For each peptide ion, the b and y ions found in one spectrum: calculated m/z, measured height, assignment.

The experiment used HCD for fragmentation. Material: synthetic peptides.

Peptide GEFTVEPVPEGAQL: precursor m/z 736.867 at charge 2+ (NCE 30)
132.102 6 y1
187.071 9 b2
260.160 11 y2
334.140 11 b3
435.187 12 b4
534.256 9 b5
614.314 100 y6
663.298 5 b6
713.383 5 y7
760.351 2 b7
810.436 18 y8
859.420 9 b8
939.478 9 y9
1213.573 2 b12

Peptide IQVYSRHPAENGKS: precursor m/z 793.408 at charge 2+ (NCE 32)
242.150 100 b2
341.218 24 b3
405.209 18 y4
591.314 18 b5
623.302 15 y11++
648.328 24 b11++
672.836 15 y12++
676.839 21 b12++
702.342 47 y7
736.866 12 y13++
740.886 91 b13++
747.415 32 b6
884.474 62 b7
1052.564 21 b9
1082.534 15 y10
1181.606 29 b10
1245.597 32 y11
1344.666 32 y12

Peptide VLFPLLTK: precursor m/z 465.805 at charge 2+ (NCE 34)
147.113 22 y1
213.160 67 b2
248.160 30 y2
286.194 15 y5++
359.729 6 y6++
361.245 30 y3
474.329 12 y4
571.381 100 y5
718.450 99 y6
831.534 19 y7